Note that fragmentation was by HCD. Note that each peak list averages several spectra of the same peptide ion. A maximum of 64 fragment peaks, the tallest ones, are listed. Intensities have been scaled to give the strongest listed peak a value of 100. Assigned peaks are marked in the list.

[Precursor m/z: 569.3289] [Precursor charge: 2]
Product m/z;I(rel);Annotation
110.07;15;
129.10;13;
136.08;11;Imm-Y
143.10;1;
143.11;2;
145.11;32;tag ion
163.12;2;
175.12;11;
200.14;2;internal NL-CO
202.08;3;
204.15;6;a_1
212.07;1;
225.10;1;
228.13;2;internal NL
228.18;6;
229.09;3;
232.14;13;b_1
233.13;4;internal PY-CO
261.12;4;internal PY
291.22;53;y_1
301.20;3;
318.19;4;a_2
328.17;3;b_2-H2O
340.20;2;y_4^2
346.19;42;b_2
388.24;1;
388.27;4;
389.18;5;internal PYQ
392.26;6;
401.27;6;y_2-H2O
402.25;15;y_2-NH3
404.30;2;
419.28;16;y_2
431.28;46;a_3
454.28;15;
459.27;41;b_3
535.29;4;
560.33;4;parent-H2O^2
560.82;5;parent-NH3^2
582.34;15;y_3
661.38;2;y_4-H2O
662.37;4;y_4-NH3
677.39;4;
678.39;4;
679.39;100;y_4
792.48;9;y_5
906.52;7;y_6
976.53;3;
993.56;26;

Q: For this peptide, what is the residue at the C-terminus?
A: Lysine, written K.

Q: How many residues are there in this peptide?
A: Residue count: 7.

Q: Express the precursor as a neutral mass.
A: 1136.643 Da; that is (m/z − 1.00728) times 2.

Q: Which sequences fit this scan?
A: {"[iTRAQ4plex]-SNLPYQK[iTRAQ4plex]": "confident"}

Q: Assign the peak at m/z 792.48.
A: The ion y_5 gives the peak at m/z 792.48; it corresponds to the last 5 residues (LPYQK), charge 1+.

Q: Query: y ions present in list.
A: y1, y2, y3, y4, y5 and y6.

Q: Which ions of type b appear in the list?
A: b1, b2 and b3.